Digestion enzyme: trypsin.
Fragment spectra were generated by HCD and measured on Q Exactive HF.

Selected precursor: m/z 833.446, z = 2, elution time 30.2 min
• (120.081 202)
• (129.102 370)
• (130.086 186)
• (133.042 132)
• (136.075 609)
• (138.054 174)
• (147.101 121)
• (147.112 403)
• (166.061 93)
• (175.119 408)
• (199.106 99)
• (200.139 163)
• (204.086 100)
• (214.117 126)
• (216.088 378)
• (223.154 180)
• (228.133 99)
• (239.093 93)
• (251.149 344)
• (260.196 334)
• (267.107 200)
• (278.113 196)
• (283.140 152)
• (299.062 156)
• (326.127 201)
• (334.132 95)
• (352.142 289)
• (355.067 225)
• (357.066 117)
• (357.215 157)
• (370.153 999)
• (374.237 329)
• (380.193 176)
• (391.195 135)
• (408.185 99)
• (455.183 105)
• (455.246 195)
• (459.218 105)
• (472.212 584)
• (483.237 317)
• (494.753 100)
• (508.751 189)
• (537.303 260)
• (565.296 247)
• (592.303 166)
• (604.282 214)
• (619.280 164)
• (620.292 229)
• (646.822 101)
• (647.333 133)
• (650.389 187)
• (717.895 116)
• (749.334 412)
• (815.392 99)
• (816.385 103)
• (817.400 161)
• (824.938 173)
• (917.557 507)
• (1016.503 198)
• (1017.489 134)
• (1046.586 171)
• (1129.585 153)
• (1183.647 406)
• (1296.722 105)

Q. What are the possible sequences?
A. MTHLHEPAVLYNLK
Probability correct: 99%

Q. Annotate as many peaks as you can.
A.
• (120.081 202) none
• (129.102 370) y1-H2O
• (130.086 186) y1-NH3
• (133.042 132) none
• (136.075 609) imm. Y
• (138.054 174) none
• (147.101 121) none
• (147.112 403) y1
• (166.061 93) none
• (175.119 408) none
• (199.106 99) none
• (200.139 163) NL-CO internal
• (204.086 100) none
• (214.117 126) none
• (216.088 378) none
• (223.154 180) HL-CO internal
• (228.133 99) NL internal
• (239.093 93) none
• (251.149 344) HL internal
• (260.196 334) y2
• (267.107 200) HE internal
• (278.113 196) YN internal
• (283.140 152) none
• (299.062 156) none
• (326.127 201) none
• (334.132 95) none
• (352.142 289) b3-H2O
• (355.067 225) none
• (357.066 117) none
• (357.215 157) y3-NH3
• (370.153 999) b3
• (374.237 329) y3
• (380.193 176) LHE internal
• (391.195 135) LYN internal
• (408.185 99) none
• (455.183 105) none
• (455.246 195) a4
• (459.218 105) b8²⁺
• (472.212 584) none
• (483.237 317) b4
• (494.753 100) none
• (508.751 189) b9²⁺
• (537.303 260) y4
• (565.296 247) b10²⁺
• (592.303 166) a5
• (604.282 214) none
• (619.280 164) none
• (620.292 229) b5
• (646.822 101) b11²⁺
• (647.333 133) none
• (650.389 187) y5
• (717.895 116) none
• (749.334 412) b6
• (815.392 99) none
• (816.385 103) none
• (817.400 161) none
• (824.938 173) precursor-NH3²⁺
• (917.557 507) y8
• (1016.503 198) b9
• (1017.489 134) none
• (1046.586 171) y9
• (1129.585 153) b10
• (1183.647 406) y10
• (1296.722 105) y11

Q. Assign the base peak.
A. m/z 370.153 is due to b3, that is, the first 3 residues (MTH), charge 1+.

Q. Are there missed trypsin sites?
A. The peptide contains none.

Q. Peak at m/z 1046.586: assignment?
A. What appears at m/z 1046.586 is y9, namely the last 9 residues (EPAVLYNLK), charge 1+.

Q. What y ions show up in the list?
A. y1, y2, y3, y4, y5, y8, y9, y10 and y11.